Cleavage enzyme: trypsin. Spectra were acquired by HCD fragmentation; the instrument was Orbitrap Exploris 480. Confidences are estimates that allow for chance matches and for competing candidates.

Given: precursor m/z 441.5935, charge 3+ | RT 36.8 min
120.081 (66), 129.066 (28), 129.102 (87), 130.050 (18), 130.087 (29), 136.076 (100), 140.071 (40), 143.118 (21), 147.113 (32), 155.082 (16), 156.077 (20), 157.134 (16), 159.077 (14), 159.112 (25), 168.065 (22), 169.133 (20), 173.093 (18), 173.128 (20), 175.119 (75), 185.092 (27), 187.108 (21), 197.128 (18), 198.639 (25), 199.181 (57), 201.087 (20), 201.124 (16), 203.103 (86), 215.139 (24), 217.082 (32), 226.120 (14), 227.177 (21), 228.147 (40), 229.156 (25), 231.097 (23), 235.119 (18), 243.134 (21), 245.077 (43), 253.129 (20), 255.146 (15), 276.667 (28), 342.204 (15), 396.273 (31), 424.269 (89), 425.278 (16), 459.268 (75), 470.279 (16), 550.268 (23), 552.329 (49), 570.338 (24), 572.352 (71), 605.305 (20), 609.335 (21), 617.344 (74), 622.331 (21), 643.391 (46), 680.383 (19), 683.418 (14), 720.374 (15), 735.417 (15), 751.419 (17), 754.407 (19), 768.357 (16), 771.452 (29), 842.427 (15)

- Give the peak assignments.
  175.119: y1; 459.268: y4; 572.352: y5; 643.391: y6; 771.452: y7; 228.147: b2; 424.269: b4; 552.329: b5; 276.667: b5^2; 680.383: b6; 751.419: b7; 396.273: a4

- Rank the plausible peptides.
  {"RAPVQQAIANVR": "99%"}